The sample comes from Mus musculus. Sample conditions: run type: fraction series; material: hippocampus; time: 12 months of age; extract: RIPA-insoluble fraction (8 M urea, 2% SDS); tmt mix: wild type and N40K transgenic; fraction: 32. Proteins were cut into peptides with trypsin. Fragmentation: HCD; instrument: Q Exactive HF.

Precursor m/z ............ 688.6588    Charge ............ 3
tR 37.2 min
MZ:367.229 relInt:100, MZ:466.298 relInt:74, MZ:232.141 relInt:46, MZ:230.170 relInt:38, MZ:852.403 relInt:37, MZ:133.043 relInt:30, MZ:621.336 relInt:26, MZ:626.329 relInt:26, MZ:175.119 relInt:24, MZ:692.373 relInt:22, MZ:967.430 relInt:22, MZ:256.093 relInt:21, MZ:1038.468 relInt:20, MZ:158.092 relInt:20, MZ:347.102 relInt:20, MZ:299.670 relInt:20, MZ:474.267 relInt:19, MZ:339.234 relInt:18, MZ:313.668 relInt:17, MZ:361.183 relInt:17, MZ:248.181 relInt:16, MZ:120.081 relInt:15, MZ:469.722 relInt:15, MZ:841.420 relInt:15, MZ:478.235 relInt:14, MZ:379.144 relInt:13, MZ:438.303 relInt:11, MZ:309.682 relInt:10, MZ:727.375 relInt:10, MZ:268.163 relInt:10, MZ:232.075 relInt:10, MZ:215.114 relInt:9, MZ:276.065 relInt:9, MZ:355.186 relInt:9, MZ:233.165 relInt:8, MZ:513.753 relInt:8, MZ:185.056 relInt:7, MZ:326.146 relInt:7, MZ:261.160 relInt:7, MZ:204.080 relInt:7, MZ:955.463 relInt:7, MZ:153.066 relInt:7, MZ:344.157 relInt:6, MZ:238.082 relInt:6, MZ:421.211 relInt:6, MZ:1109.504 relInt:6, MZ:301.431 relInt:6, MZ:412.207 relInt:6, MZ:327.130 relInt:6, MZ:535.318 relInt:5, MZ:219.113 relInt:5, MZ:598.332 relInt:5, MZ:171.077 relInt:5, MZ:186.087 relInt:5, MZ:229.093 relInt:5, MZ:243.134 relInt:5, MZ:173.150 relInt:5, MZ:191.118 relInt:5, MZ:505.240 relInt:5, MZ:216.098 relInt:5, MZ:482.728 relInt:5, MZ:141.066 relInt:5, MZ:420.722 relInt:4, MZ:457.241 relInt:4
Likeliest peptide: [TMT6plex]-HVC[Carbamidomethyl]TNNAADC[Carbamidomethyl]AFLEGR [99%]
PTMs: a TMT 6/10/11-plex tag on the N-terminus, carbamidomethylation on C3 and carbamidomethylation on C10
Formula: C82[13C]4H135N26[15N]O28S2
Theoretical neutral mass: 2062.9516 Da
Error: +1.4 ppm
Backbone bonds with an ion: 15 of 15
Protein match: Plexin-A1 (Plxna1, P70206)
Residues: 682-697
Species: Mus musculus
Peak identities: Imm-F at 120.081 | Imm-C(cam) at 133.043 | y1-NH3 at 158.092 | y1 at 175.119 | NA internal at 186.087 | AF-CO internal at 191.118 | C[Carbamidomethyl]A-CO internal at 204.080 | y2-NH3 at 215.114 | TN internal at 216.098 | AF internal at 219.113 | NN internal at 229.093 | tag ion at 230.170 | C[Carbamidomethyl]A internal at 232.075 | y2 at 232.141 | FL-CO internal at 233.165 | LE internal at 243.134 | FL internal at 261.160 | DC[Carbamidomethyl] internal at 276.065 | b3^2 at 313.668 | a1 at 339.234 | y3-NH3 at 344.157 | ADC[Carbamidomethyl] internal at 347.102 | b4-H2O^2 at 355.186 | y3 at 361.183 | b1 at 367.229 | C[Carbamidomethyl]AF internal at 379.144 | b5-H2O^2 at 412.207 | b5^2 at 421.211 | a2 at 438.303 | y4-NH3 at 457.241 | b2 at 466.298 | b6-NH3^2 at 469.722 | y4 at 474.267 | b6^2 at 478.235 | b7-NH3^2 at 505.240 | b7^2 at 513.753 | a3 at 598.332 | y5 at 621.336 | b3 at 626.329 | y6 at 692.373 | b4 at 727.375 | b5 at 841.420 | y7 at 852.403 | b6 at 955.463 | y8 at 967.430 | y9 at 1038.468 | y10 at 1109.504